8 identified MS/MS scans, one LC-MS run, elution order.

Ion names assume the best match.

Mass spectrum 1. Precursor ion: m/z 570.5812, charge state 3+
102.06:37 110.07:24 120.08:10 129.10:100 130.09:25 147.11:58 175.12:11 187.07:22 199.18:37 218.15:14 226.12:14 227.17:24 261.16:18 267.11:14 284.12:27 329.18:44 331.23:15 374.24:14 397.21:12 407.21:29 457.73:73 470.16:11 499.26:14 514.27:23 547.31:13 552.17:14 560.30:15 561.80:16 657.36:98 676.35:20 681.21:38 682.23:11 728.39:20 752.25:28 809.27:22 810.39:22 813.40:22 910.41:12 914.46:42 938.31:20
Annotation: 147.11 y1+, 261.16 y2+, 374.24 y3+, 560.30 y5+, 657.36 y6+, 329.18 y6++, 728.39 y7+, 552.17 b4+, 681.21 b5+, 752.25 b6+, 129.10 y1-H2O+, 130.09 y1-NH3+, 226.12 internal-APG, 284.12 internal-PGE, 397.21 internal-PGEI, 102.06 imm(E)
First choice: LRNDEATEAPGEINK and an iron(III) ion in place of three protons (+52.911 Da), position not fixed by the fragments
Confidence: 90%

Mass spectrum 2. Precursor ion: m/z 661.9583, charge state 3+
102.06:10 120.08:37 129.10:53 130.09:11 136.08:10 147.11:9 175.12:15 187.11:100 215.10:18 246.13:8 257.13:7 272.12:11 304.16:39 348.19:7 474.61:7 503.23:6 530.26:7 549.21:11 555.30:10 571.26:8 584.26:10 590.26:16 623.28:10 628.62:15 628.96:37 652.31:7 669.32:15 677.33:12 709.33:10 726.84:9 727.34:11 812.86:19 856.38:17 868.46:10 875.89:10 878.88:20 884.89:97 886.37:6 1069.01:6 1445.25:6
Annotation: 175.12 y1+, 304.16 y2+, 503.23 y8++, 669.32 y11++, 726.84 y12++, 812.86 y14++, 856.38 y15++, 571.26 y15+++, 884.89 y16++, 590.26 y16+++, 623.28 y17+++, 215.10 b2+, 272.12 b3+, 875.89 y16-H2O++, 187.11 a2+, 102.06 imm(E), 120.08 imm(F), 727.34 y12++ iso1
First choice: DVGSGDDFGKDSVERDER as its M+1 isotope
Confidence: 90%
PTMs: none
Formula: C79H123N25O35

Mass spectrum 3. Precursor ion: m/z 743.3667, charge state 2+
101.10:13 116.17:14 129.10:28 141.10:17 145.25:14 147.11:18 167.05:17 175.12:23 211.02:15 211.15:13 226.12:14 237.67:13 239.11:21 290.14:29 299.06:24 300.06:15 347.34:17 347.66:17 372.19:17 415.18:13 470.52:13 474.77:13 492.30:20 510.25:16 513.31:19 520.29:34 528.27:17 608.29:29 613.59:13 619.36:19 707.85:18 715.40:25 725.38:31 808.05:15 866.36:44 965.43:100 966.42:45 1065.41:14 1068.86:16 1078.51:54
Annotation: 175.12 y1+, 290.14 y2+, 866.36 y7+, 965.43 y8+, 1078.51 y9+, 608.29 y10++, 520.29 b5+, 619.36 b6+, 141.10 a2+
First choice: APTHIVSTIC(+57.02)DDR as its M+1 isotope
Confidence: 99%
PTMs: carbamidomethylation on C10
Formula: C61H101N19O22S

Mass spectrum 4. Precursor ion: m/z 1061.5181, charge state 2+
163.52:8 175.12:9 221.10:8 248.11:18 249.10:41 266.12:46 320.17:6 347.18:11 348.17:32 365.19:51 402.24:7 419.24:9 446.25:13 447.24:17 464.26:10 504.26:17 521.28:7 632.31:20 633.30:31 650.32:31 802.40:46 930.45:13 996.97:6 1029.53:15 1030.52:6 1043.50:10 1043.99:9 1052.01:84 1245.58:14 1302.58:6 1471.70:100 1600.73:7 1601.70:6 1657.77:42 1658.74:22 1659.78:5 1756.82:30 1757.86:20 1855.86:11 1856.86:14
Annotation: 175.12 y1+, 402.24 y3+, 802.40 y7+, 930.45 y8+, 1029.53 y9+, 1471.70 y13+, 1600.73 y14+, 1657.77 y15+, 1756.82 y16+, 996.97 y18++, 266.12 b2+, 365.19 b3+, 464.26 b4+, 521.28 b5+, 650.32 b6+, 248.11 b2-H2O+, 249.10 b2-NH3+, 347.18 b3-H2O+, 348.17 b3-NH3+, 446.25 b4-H2O+, 447.24 b4-NH3+, 504.26 b5-NH3+, 632.31 b6-H2O+, 633.30 b6-NH3+, 1302.58 b12-NH3+, 1052.01 precursor-H2O++
First choice: QHVVGEPETDVQPSSENLR as its M+1 isotope
Confidence: 99%
PTMs: none
Formula: C88H141N27O34

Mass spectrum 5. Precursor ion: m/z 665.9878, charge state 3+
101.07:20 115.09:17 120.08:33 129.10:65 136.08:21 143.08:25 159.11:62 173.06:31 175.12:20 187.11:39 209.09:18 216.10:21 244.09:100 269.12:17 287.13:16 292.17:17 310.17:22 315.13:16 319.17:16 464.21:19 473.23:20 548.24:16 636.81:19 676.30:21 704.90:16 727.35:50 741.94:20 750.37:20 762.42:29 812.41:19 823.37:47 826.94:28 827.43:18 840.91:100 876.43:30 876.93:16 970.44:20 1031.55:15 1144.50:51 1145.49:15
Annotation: 310.17 y2+, 473.23 y3+, 727.35 y12++, 812.41 y14++, 840.91 y15++, 876.43 y16++, 173.06 b2+, 244.09 b3+, 315.13 b4+, 292.17 y2-H2O+, 216.10 a3+, 287.13 a4+, 136.08 imm(Y)
First choice: GDAAGGLGDESLHVKDYKY as its M+1 isotope
Confidence: 90%
PTMs: none
Formula: C87H131N23O31

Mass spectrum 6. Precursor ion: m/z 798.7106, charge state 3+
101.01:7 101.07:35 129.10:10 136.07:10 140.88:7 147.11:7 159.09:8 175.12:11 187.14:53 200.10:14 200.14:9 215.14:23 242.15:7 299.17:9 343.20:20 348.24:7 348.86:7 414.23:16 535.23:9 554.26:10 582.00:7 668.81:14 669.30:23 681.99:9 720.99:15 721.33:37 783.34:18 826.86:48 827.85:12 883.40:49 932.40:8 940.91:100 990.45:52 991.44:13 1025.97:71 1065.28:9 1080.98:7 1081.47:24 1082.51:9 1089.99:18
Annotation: 175.12 y1+, 535.23 y4+, 554.26 y9++, 668.81 y11++, 783.34 y13++, 826.86 y14++, 883.40 y15++, 940.91 y16++, 990.45 y17++, 1025.97 y18++, 1089.99 y19++, 215.14 b2+, 343.20 b3+, 414.23 b4+, 932.40 y16-NH3++, 1080.98 y19-H2O++, 1081.47 y19-NH3++, 187.14 a2+, 200.10 internal-QA, 242.15 internal-LQ, 299.17 internal-QAV, 101.07 imm(Q), 669.30 y11++ iso1
First choice: TLQAVDLSNDQTPFRGDEC(+57.02)AR as its M+1 isotope
Confidence: 99%
PTMs: carbamidomethylation on C19
Formula: C98H157N31O37S

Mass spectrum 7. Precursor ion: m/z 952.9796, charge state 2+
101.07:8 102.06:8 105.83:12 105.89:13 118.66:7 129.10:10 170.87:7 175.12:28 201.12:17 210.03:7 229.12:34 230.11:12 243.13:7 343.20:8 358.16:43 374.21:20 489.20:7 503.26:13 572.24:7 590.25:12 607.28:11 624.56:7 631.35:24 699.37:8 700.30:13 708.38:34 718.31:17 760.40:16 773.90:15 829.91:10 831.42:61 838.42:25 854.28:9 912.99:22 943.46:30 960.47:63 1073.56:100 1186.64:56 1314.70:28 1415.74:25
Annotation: 175.12 y1+, 374.21 y3+, 503.26 y4+, 631.35 y5+, 760.40 y6+, 831.42 y7+, 960.47 y8+, 1073.56 y9+, 1186.64 y10+, 1314.70 y11+, 1415.74 y12+, 708.38 y12++, 773.90 y13++, 838.42 y14++, 229.12 b2+, 358.16 b3+, 489.20 b4+, 590.25 b5+, 718.31 b6+, 699.37 y12-H2O++, 829.91 y14-NH3++, 572.24 b5-H2O+, 700.30 b6-H2O+, 201.12 a2+, 943.46 precursor-H2O++, 230.11 internal-TQ, 243.13 internal-LE, 101.07 imm(Q), 102.06 imm(E)
First choice: VEEMTQILEAEKEAQR as its M+1 isotope
Confidence: 99%
PTMs: none
Formula: C79H134N22O30S

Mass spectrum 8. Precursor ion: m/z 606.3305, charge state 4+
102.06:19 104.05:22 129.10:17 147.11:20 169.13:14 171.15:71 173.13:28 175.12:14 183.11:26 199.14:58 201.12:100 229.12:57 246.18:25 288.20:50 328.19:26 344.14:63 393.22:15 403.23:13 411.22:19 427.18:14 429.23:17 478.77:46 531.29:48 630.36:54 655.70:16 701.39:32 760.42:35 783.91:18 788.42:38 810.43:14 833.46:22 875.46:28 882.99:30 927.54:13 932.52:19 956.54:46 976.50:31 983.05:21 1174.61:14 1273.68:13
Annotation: 147.11 y1+, 246.18 y2+, 760.42 y7+, 956.54 y9+, 478.77 y9++, 1174.61 y11+, 1273.68 y12+, 783.91 y15++, 833.46 y16++, 882.99 y17++, 932.52 y18++, 983.05 y19++, 655.70 y19+++, 229.12 b2+, 344.14 b3+, 129.10 y1-H2O+, 429.23 y4-NH3+, 201.12 a2+, 171.15 internal-VV-CO, 199.14 internal-VV, 393.22 internal-VVGH, 102.06 imm(E), 104.05 imm(M)
First choice: LDDITVVVGHVVSMPVADKAEVK as its M+1 isotope
Confidence: 99%
PTMs: none
Formula: C107H181N27O34S

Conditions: The sample is from Marchantia polymorpha. The sample: run type: fraction series; material: thallus with rhizoids; pooled conditions: Tak-1, Tak-2, Mpfer-1, Mpmri-1; extract: strong cation exchange fractionation; fraction: SCX fraction 7. The digesting enzyme was trypsin. Fragmentation by HCD; spectra measured on Q Exactive Plus.